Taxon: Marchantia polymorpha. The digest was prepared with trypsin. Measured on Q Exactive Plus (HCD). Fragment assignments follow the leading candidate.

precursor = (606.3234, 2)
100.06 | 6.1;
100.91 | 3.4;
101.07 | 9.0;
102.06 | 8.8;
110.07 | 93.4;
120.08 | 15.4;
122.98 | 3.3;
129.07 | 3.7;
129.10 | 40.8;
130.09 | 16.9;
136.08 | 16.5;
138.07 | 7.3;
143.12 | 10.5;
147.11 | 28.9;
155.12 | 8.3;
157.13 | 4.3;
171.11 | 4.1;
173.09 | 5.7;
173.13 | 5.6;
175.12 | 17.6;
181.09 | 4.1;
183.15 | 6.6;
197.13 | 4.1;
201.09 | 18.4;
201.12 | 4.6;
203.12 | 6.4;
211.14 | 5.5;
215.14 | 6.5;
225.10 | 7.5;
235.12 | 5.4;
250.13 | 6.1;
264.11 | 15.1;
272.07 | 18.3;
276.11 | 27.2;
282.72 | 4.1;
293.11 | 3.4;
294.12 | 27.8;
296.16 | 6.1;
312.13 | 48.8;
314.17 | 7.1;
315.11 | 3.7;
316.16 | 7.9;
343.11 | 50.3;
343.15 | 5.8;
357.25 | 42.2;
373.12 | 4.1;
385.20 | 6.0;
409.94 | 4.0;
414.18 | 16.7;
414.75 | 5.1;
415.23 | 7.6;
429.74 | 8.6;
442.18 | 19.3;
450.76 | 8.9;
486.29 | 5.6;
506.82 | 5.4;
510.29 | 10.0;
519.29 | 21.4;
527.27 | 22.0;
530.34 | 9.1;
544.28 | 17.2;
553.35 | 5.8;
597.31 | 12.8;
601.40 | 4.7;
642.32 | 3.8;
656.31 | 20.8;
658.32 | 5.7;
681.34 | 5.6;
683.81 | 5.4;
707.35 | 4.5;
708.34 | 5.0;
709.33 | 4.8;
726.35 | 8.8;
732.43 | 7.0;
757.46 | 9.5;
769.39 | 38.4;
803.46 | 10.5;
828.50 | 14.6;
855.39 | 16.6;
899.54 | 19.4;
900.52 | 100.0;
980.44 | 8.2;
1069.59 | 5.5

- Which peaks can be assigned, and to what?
  147.11 is y1 +K | 357.25 is y3 +PL | 486.29 is y4 +E | 732.43 is y6 +FV | 803.46 is y7 +A | 900.52 is y8 +P | 450.76 is y8 2+ | 519.29 is y9 2+ +H | 312.13 is b3 +SSH | 726.35 is b7 | 855.39 is b8 +E | 129.10 is y1-H2O | 130.09 is y1-NH3 | 510.29 is y9-H2O 2+ | 294.12 is b3-H2O | 708.34 is b7-H2O | 597.31 is p-H2O 2+ | 183.15 is int PL-CO | 211.14 is int PL | 225.10 is int SH | 235.12 is int HP | 316.16 is int PAF | 415.23 is int PAFV | 544.28 is int PAFVE | 102.06 is E immonium | 110.07 is H immonium | 120.08 is F immonium

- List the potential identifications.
  #1 SSHPAFVEPLK - 99%
Probably mixed in: EAIAANIINRK [z=2] - 201.09 is b2 | 314.17 is b3 | 530.34 is y4 | 828.50 is y7 | 899.54 is y8